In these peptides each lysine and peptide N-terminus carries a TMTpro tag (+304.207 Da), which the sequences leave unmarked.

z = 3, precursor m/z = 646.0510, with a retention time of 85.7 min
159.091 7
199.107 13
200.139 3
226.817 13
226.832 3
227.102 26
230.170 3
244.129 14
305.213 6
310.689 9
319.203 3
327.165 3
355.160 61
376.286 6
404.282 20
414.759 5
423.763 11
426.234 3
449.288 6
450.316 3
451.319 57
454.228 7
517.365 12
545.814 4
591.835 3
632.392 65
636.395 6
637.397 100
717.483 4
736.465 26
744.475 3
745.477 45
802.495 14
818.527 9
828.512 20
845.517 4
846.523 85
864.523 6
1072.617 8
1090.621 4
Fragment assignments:
451.319  y1
637.397  y2
319.203  y2++
736.465  y3
864.523  y4
1090.621  y6
545.814  y6++
404.282  b1
517.365  b2
632.392  b3
745.477  b4
846.523  b5
1072.617  b7
310.689  y2-NH3++
828.512  b5-H2O
376.286  a1
717.483  a4
818.527  a5
199.107  internal TP
227.102  internal PE
355.160  internal PEQ
454.228  internal PEQV
159.091  imm. W
305.213  intact tag
Peptide candidates:
  VLDLTPEQVWK [0.99]
PTMs: only the fixed ones
Share of listed intensity explained: 86%
Source protein: Activator of Hsp90 ATPase homologue 1/2-like C-terminal domain-containing protein (Bd3671, Q6MH84)
Protein positions: 14-24
Neutral mass: 1935.131 Da

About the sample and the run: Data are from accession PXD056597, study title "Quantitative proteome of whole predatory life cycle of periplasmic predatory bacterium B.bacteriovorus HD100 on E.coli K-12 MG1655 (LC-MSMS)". Organism: Bdellovibrio bacteriovorus HD100. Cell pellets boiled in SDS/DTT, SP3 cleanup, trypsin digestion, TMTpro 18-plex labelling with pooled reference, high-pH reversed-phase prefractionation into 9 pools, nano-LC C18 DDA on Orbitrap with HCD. Experimental condition: strain: HD100 and K-12 MG1655; material: cell pellet; genotype: wild type; medium: Ca/HEPES buffer. Cleavage enzyme: trypsin. Acquired on Orbitrap Fusion Lumos.